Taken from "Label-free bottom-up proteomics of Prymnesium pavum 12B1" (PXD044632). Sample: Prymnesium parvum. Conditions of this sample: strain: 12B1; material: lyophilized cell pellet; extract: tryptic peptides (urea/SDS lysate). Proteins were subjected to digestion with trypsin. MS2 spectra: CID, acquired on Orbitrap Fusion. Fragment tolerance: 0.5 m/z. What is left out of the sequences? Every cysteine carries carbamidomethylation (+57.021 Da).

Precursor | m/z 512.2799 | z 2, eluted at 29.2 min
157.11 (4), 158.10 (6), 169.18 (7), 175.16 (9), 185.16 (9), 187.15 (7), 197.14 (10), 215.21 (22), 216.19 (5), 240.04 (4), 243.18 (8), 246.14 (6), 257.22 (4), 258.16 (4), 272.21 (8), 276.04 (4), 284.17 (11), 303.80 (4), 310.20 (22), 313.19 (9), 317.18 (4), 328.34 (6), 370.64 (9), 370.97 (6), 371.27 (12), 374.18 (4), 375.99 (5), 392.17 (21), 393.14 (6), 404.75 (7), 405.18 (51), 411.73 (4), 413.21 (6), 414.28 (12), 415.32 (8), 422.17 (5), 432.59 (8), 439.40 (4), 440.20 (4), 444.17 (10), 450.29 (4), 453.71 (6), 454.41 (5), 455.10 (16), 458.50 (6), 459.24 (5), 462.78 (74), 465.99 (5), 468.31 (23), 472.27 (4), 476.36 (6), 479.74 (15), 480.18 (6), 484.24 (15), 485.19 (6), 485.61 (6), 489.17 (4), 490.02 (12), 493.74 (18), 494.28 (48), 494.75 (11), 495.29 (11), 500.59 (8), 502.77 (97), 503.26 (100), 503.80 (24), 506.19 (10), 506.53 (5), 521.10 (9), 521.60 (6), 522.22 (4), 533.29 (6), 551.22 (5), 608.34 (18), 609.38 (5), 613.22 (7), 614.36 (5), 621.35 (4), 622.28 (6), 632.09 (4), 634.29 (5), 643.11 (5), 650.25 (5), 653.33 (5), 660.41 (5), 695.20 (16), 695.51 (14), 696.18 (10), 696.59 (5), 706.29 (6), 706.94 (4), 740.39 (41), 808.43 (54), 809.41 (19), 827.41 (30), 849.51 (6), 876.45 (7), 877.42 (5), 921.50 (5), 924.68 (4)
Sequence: VPSPSNAPVR
ID confidence: high, 98%
PTMs: none; Formula: C44H74N14O14; Calculated monoisotopic mass: 1022.5509 Da; Share of listed intensity explained: 30%; Backbone bonds with an ion: 6 of 9; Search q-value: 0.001; From protein: Proteophosphoglycan ppg4 (AB1Y20_007543, A0AB34IXA5); Position in protein: 197-206; Protein's organism: Prymnesium parvum; Neutral mass: 1022.545 Da; Residues the ladder does not order: P4-S5, N6-A7, P8-V9
Matched peaks: 175.16 = y1, 371.27 = y3, 740.39 = y7, 370.64 = y7²⁺, 827.41 = y8, 414.28 = y8²⁺, 462.78 = y9²⁺, 197.14 = b2, 284.17 = b3, 468.31 = b5, 653.33 = b7, 849.51 = b9, 157.11 = y1-H2O, 158.10 = y1-NH3, 450.29 = b5-H2O, 169.18 = a2, 503.26 = prec-H2O²⁺